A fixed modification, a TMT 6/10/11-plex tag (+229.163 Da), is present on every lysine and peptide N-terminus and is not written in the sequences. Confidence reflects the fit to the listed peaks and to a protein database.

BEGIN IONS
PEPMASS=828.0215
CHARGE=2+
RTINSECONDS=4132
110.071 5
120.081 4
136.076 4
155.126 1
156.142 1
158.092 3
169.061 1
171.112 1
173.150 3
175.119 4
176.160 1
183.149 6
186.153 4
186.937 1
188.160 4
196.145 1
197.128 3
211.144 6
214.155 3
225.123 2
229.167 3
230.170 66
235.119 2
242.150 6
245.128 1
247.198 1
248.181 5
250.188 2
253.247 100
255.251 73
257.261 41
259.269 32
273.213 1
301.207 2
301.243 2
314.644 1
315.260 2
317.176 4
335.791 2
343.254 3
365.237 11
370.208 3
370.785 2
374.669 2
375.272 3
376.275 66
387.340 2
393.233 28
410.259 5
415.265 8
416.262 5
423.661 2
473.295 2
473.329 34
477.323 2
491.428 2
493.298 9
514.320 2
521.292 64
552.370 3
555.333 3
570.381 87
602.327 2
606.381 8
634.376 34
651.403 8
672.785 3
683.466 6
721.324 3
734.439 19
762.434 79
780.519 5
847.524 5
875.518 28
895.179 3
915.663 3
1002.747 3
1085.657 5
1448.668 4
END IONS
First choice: YQIQIPLPPK, 0.99
Modified residues: only the fixed ones | Formula: C74[13C]8H133N15[15N]2O18 | Share of listed intensity explained: 60%
Ion assignments: 136.076 (imm. Y), 183.149 (IP-CO internal), 211.144 (IP internal), 214.155 (QI-CO internal), 230.170 (whole tag), 242.150 (QI internal), 365.237 (a1), 370.208 (QIQ internal), 376.275 (y1), 393.233 (b1), 473.329 (y2), 493.298 (a2), 521.292 (b2), 552.370 (y3-H2O), 570.381 (y3), 606.381 (a3), 634.376 (b3), 683.466 (y4), 734.439 (a4), 762.434 (b4), 780.519 (y5), 847.524 (a5), 875.518 (b5), 1085.657 (b7)

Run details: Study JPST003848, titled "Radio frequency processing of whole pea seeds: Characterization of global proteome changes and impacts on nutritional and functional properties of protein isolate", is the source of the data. Taxon: Lathyrus oleraceus subsp. oleraceus. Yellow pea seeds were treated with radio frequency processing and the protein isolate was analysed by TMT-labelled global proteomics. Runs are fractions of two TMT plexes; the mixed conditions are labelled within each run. Conditions of this sample: material: seed protein isolate. The proteins underwent trypsin digestion. Instrument | Q Exactive.